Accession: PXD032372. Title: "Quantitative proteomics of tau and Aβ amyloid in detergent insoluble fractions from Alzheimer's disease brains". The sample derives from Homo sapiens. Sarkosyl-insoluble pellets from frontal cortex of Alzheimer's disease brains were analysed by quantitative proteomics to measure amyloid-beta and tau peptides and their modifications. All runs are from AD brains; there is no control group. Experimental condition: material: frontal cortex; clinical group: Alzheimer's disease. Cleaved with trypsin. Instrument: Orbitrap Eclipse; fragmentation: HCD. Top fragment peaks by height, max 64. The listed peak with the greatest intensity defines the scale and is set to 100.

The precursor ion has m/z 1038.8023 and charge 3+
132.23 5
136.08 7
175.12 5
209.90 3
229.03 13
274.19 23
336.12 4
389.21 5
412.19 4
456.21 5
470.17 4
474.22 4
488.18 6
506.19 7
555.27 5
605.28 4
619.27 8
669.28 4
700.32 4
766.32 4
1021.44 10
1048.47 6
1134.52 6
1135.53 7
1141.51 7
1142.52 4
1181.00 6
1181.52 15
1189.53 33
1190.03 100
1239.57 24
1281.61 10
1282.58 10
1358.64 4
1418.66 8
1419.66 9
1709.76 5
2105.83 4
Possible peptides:
1. YDGSTIVPGEQ[Deamidated]GAEYQHFIQQC[Carbamidomethyl]TDDVR (prob. 65%)
2. YDGSTIVPGEQGAEYQ[Deamidated]HFIQQC[Carbamidomethyl]TDDVR (prob. 15%)
Observed mass: 3113.385 Da
Annotated peaks, assuming the first:
- imm. Y, 136.08
- y1, 175.12
- y2, 274.19
- b3, 336.12
- y3, 389.21
- b5-H2O, 506.19
- b6-H2O, 619.27
- y8, 1021.44
- y17²⁺, 1048.47
- y9, 1134.52
- y9+i, 1135.53
- y19²⁺, 1141.51
- y20-H2O²⁺, 1181.00
- y20-NH3²⁺, 1181.52
- y20²⁺, 1190.03
- y21²⁺, 1239.57
- y10, 1281.61
- y11, 1418.66
- y11+i, 1419.66
- y13, 1709.76